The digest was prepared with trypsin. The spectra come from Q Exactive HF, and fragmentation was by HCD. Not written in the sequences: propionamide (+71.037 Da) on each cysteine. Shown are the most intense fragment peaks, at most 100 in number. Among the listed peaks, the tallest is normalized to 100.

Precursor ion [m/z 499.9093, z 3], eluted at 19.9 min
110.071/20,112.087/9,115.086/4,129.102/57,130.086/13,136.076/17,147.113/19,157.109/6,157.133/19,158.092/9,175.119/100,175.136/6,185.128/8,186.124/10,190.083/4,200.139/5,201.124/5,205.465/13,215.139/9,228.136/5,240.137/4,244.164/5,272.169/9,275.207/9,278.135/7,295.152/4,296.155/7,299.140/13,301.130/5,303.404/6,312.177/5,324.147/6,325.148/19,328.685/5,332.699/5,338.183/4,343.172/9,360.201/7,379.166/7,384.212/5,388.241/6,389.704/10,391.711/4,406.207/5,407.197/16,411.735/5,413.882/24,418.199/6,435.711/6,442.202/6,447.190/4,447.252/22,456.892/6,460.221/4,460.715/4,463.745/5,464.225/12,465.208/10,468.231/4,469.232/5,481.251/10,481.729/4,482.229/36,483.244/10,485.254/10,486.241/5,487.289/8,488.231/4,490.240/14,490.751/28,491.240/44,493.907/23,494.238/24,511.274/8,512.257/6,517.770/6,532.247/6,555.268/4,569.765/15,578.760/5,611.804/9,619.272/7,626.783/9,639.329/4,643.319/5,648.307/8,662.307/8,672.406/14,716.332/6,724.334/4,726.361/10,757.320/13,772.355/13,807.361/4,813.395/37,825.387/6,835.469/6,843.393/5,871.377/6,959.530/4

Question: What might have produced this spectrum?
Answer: {"EENRRPPSGDNAR": 0.99}

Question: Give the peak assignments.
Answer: 112.087 (immonium R-NH3), 157.109 (y1-H2O), 158.092 (y1-NH3), 175.119 (y1), 343.172 (b5^2), 360.201 (y3), 407.197 (y8^2), 413.882 (y11^3), 456.892 (y12^3), 485.254 (y9^2), 493.907 (p-H2O^3), 494.238 (p-NH3^3), 512.257 (b9^2), 532.247 (y5), 569.765 (b10^2), 611.804 (y11-NH3^2), 619.272 (y6), 626.783 (b11^2), 662.307 (b12^2), 716.332 (y7), 813.395 (y8)